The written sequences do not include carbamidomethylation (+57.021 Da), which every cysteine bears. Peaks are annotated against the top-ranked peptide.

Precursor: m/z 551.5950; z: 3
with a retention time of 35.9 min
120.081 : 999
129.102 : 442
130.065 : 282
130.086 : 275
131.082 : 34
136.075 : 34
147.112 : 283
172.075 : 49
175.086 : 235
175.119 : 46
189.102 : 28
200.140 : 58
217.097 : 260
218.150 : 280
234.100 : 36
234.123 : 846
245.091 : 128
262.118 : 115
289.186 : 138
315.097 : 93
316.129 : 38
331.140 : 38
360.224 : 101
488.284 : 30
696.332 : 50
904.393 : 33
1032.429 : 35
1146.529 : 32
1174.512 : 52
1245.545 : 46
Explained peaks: 147.112 (y1+), 218.150 (y2+), 289.186 (y3+), 360.224 (y4+), 488.284 (y5+), 696.332 (y13++), 262.118 (b2+), 129.102 (y1-H2O+), 130.086 (y1-NH3+), 200.140 (y2-H2O+), 245.091 (b2-NH3+), 331.140 (b3-H2O+), 234.123 (a2+), 120.081 (imm. F)
Rank 1: NFSAEEREAMQAAAK
Est. probability: 90%
Modified residues: none
Formula: C68H109N21O25S
Monoisotopic mass: 1651.7624 Da
Precursor mass error: +0.5 ppm
Bond coverage: 6 of 14
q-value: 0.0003
Residues whose order the peaks leave open: N1-F2, S3-M10

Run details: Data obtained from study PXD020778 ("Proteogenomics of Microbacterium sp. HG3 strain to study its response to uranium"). Taxon: Microbacterium sp. Recorded for this sample: strain: HG3. The proteins underwent trypsin digestion. Acquisition was done on Q Exactive HF.